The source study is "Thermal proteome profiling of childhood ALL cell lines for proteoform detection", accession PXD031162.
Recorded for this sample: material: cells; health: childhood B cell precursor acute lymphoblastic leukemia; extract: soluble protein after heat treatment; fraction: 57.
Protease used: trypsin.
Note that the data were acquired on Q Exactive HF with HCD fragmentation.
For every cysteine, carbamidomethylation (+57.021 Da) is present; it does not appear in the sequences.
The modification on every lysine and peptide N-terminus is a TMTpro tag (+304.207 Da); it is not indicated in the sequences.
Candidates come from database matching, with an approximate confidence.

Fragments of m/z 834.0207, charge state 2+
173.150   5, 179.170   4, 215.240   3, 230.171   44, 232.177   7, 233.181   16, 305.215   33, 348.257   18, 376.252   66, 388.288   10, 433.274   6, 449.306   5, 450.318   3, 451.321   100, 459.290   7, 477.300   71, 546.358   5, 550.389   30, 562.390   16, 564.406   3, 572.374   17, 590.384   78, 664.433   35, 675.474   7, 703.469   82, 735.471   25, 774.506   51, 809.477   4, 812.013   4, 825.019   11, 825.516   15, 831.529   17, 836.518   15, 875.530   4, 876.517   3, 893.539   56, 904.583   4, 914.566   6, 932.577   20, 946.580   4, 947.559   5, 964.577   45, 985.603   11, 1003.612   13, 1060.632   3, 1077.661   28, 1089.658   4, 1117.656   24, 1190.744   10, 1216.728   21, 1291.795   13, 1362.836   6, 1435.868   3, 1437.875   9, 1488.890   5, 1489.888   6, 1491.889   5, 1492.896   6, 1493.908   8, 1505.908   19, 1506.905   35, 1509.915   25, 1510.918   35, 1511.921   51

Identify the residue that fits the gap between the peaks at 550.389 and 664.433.
Between the peaks lies a gap of 114.044, matching asparagine (N), for which the residue mass is 114.043.

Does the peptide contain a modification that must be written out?
No, nothing to report.

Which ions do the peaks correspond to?
451.321 (y1+ +K) | 550.389 (y2+ +V) | 664.433 (y3+ +N) | 735.471 (y4+ +A) | 836.518 (y5+ +T) | 893.539 (y6+ +G) | 964.577 (y7+ +A) | 1077.661 (y8+ +L) | 1190.744 (y9+ +I) | 1291.795 (y10+ +T) | 376.252 (b1+ +A) | 477.300 (b2+ +T) | 590.384 (b3+ +I) | 703.469 (b4+ +L) | 774.506 (b5+ +A) | 831.529 (b6+ +G) | 932.577 (b7+ +T) | 1003.612 (b8+ +A) | 1117.656 (b9+ +N) | 1216.728 (b10+ +V) | 875.530 (y6-H2O+) | 876.517 (y6-NH3+) | 1060.632 (y8-NH3+) | 459.290 (b2-H2O+) | 572.374 (b3-H2O+) | 914.566 (b7-H2O+) | 985.603 (b8-H2O+) | 348.257 (a1+) | 449.306 (a2+) | 562.390 (a3+) | 675.474 (a4+) | 904.583 (a7+) | 1089.658 (a9+) | 825.019 (parent-H2O++) | 825.516 (parent-NH3++) | 305.215 (whole tag)

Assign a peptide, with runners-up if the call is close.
{"ATILAGTANVK": "99%"}

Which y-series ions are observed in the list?
y1, y2, y3, y4, y5, y6, y7, y8, y9 and y10.